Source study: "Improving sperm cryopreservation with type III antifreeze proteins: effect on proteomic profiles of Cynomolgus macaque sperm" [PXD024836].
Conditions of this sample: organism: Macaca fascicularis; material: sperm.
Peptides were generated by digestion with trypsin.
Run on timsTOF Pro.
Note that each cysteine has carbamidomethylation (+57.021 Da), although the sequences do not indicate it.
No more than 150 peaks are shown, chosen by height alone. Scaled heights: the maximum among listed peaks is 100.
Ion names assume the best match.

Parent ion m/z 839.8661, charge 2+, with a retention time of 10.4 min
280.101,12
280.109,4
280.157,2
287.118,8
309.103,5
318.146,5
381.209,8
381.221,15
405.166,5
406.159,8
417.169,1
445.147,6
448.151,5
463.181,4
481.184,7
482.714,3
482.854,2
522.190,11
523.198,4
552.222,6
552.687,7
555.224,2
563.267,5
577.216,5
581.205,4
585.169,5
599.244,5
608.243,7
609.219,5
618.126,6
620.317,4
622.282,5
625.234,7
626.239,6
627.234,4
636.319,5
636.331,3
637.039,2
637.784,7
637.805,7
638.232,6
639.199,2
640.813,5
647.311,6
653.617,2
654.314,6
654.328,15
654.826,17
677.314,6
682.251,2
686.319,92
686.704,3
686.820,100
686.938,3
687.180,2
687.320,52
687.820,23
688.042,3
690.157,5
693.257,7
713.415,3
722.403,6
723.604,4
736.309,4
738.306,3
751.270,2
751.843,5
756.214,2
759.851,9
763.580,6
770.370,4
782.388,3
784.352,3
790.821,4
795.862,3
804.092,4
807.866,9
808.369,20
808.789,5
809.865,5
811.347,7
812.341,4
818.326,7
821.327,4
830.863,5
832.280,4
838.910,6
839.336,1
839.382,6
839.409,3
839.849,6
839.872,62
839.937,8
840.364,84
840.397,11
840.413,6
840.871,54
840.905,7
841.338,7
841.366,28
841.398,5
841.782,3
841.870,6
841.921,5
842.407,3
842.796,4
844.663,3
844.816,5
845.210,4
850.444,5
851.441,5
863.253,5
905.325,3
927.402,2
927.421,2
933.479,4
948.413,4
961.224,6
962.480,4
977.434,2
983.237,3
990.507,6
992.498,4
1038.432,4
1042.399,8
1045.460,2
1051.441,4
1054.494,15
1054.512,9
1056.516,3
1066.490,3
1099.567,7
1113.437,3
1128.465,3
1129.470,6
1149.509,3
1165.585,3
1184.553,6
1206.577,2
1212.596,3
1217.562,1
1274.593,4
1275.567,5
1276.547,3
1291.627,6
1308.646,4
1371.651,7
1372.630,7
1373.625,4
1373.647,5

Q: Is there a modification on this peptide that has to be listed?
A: Yes, the peptide bears oxidation on M7.

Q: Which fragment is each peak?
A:
381.221,y3
850.444,y7
1054.512,y9
1217.562,y10
1274.593,y11
637.805,y11²⁺
1371.651,y12
686.319,y12²⁺
759.851,y13²⁺
405.166,b3
625.234,b5
682.251,b6
1042.399,b9
620.317,y5-NH3
933.479,y8-CH4SO
990.507,y9-CH4SO
280.109,a2
807.866,p-CH4SO²⁺
830.863,p-H2O²⁺
839.872,p²⁺
626.239,b5 13C
686.820,y12²⁺ 13C
687.320,y12²⁺ 13C2
687.820,y12²⁺ 13C3
851.441,y7 13C

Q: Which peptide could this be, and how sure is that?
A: CFPGYGM(+15.99)NVQQHPK (very high)

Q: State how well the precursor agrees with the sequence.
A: The calculated m/z comes out at 839.8769, for an error of -12.8 ppm.

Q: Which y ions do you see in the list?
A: y3, y7, y9, y10, y11, y12 and y13.